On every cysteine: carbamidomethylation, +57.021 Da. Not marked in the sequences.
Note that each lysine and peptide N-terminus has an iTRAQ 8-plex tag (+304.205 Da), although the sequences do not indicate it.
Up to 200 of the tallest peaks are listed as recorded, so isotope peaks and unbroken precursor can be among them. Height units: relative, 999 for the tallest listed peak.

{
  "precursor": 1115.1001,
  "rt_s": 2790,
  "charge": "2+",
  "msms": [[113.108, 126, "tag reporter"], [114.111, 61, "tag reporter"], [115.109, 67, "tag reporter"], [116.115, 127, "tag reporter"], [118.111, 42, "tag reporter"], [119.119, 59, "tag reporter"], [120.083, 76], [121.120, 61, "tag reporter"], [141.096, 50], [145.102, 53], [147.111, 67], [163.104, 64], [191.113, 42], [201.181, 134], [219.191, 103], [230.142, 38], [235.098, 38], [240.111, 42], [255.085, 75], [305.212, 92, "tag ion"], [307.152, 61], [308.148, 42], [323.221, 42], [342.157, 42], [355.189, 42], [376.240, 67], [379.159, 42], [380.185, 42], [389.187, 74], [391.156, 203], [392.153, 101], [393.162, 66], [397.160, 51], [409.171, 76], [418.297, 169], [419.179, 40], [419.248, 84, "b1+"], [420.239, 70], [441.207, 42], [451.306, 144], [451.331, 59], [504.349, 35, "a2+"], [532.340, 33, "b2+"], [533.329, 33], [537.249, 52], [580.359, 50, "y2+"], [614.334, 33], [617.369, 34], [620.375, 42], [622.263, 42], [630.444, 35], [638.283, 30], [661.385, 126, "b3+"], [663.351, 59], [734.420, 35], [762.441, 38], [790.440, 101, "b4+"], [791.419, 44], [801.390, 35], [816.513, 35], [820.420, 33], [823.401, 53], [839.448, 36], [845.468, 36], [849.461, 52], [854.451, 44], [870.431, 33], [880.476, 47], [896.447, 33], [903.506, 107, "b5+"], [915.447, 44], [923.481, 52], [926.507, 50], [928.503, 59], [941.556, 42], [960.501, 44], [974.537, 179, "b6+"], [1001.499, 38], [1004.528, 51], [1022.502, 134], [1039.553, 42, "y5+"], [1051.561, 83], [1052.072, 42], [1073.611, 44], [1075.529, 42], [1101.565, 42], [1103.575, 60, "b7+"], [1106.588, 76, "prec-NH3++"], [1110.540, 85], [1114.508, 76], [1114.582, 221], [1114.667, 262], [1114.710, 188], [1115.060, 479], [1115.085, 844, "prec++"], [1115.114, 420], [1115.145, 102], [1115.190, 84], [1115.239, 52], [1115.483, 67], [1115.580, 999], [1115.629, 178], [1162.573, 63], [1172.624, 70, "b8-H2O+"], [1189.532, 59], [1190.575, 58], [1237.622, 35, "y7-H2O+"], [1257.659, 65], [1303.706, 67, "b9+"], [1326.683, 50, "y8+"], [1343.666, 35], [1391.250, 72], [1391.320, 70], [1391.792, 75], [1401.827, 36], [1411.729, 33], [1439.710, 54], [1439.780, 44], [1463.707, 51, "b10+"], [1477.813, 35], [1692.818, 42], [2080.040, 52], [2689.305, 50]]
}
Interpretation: NIEELAESLCWEK
Reliability: confident
PTMs: only the fixed ones
Monoisotopic mass: 2228.1608 Da
Mass error: +11.1 ppm
Share of listed intensity explained: 25%
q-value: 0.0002

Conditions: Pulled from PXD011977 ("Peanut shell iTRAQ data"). The specimen is from Arachis hypogaea. The sample: run type: fraction series; material: shell; extract: high-pH reversed-phase peptide fraction; itraq channels: mixed treatment conditions. Digest: trypsin. Acquisition was done on TripleTOF 5600.